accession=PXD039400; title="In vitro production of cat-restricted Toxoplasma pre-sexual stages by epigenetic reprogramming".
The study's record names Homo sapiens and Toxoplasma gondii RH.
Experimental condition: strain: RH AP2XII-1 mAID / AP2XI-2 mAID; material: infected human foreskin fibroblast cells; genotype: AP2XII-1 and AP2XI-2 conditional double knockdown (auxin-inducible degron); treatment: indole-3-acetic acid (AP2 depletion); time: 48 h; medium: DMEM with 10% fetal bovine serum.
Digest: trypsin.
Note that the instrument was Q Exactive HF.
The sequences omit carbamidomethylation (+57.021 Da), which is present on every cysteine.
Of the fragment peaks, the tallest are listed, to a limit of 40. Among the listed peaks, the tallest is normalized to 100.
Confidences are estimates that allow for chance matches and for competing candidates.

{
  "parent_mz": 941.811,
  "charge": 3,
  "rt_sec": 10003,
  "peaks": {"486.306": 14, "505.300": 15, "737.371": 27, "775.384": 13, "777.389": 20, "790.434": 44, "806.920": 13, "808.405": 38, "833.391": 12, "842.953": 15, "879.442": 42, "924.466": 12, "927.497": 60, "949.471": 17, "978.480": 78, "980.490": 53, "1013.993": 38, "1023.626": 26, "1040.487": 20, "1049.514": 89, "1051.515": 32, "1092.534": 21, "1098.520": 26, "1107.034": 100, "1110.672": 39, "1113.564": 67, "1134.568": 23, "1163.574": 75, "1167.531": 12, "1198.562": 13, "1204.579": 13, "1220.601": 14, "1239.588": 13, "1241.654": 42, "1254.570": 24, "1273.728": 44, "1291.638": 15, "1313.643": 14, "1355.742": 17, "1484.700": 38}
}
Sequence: AQGQLLDAAGNGDEELKWHGLDLTSGK
Match confidence: 0.90
Modified residues: none
Elemental formula: C121H191N35O43
Theoretical neutral mass: 2822.3835 Da
Intensity explained: 50%
From protein: T-complex protein 1 subunit alpha (BN1205_025520, B9PHJ9)
Neutral mass: 2822.411 Da
Labelled peaks:
505.300,y5+
790.434,y8+
927.497,y9+
1113.564,y10+
1241.654,y11+
806.920,y14++
978.480,y18++
1013.993,y19++
1049.514,y20++
1107.034,y21++
1163.574,y22++
1098.520,y21-NH3++
Another precursor seems to contribute: EKLCYVALDFEQEM[Oxidation]ATAASSSSLEK [z=3] - y7+ 737.371, y8+ 808.405, y9+ 879.442, y10+ 980.490, y12+ 1198.562